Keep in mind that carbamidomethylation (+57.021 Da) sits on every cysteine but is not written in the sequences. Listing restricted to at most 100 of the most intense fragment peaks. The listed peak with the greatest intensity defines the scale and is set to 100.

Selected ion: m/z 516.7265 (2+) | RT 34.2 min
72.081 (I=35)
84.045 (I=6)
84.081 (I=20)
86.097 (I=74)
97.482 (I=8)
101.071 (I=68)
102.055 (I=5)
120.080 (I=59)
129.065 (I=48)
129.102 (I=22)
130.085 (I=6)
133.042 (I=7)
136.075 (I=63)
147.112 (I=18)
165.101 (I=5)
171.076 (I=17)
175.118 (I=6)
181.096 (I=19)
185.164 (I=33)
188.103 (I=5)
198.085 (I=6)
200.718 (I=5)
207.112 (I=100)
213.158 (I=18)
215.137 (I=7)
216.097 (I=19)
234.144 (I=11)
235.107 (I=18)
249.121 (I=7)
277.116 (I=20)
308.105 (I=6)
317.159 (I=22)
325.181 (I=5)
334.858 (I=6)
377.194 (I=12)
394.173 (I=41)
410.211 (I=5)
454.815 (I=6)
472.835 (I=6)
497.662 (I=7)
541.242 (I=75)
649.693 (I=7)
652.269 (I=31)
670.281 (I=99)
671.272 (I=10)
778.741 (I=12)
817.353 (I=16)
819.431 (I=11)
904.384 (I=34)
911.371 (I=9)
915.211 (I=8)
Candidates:
1. GASFEFCSK [0.99]
Modified residues: only the fixed ones
Molecular formula: C45H65N11O15S
Monoisotopic mass: 1031.4382 Da
Precursor error: +0.2 ppm
Matched intensity: 64%
Measured neutral mass: 1031.438 Da
Peaks accounted for:
- 207.112: internal SF-28
- 670.281: y5
- 541.242: y4
- 101.071: a2
- 120.080: immonium F
- 129.065: b2
- 394.173: y3
- 904.384: y7
- 652.269: y5-18
- 129.102: y1-18
- 277.116: internal FE
- 84.081: immonium K-17
- 216.097: b3
- 235.107: internal SF
- 147.112: y1
- 817.353: y6
- 234.144: y2
- 133.042: immonium C(cam)
- 249.121: internal FE-28
- 130.085: y1-17
- 308.105: internal FC
- 84.045: immonium E-18
- 198.085: b3-18
- 102.055: immonium E
- 188.103: a3

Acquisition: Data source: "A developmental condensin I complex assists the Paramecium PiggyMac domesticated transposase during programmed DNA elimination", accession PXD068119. This sample is of Paramecium tetraurelia origin. Proximity-labelled proteins separated in gel; plugs destained, reduced (DTT), alkylated (IAA), trypsin digested, ZipTip desalted; nano-LC C18 98-min gradient on Q Exactive Plus, positive mode, Top20 HCD DDA. Proteolysis: trypsin.